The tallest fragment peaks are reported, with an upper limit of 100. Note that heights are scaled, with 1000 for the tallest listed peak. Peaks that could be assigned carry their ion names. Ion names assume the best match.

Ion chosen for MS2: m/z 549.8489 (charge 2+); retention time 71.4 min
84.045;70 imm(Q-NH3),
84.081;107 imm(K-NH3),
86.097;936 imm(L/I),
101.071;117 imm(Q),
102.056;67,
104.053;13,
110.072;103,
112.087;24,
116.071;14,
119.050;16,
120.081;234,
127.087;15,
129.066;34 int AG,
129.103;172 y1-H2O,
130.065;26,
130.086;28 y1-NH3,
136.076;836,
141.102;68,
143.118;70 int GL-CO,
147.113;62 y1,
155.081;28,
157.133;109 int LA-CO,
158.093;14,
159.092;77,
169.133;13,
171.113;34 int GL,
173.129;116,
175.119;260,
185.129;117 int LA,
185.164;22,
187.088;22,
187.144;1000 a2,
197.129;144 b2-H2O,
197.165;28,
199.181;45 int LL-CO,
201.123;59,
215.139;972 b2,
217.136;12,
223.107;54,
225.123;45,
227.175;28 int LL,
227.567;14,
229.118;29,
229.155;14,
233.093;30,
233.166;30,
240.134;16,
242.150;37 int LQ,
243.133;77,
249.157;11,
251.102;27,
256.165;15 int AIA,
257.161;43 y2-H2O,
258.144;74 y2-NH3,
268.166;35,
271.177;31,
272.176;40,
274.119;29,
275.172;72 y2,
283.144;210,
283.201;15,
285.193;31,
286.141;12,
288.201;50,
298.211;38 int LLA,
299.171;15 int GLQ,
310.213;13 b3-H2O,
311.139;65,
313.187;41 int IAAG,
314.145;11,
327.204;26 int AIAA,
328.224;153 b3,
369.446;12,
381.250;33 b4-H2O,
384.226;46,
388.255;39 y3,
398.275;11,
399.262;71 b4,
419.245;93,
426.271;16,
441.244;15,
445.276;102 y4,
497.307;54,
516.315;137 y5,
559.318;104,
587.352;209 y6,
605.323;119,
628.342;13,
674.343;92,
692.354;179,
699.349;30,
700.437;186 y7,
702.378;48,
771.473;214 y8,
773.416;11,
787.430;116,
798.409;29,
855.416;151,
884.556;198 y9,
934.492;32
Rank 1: TLLAIAAGLQK [firm, 99%]
Modifications: none; Elemental formula: C50H91N13O14; Mass error: +2.2 ppm; Bond coverage: 9 of 10; Protein match: PhoH family protein (MXAN_3188, Q1D7I4); Position in protein: 259-269; Protein's organism: Myxococcus xanthus

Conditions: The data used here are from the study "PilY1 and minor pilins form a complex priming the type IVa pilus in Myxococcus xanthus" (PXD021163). Sample source (organism): Myxococcus xanthus DK 1622. Digestion of the proteins employed trypsin. Spectra were acquired on Q Exactive.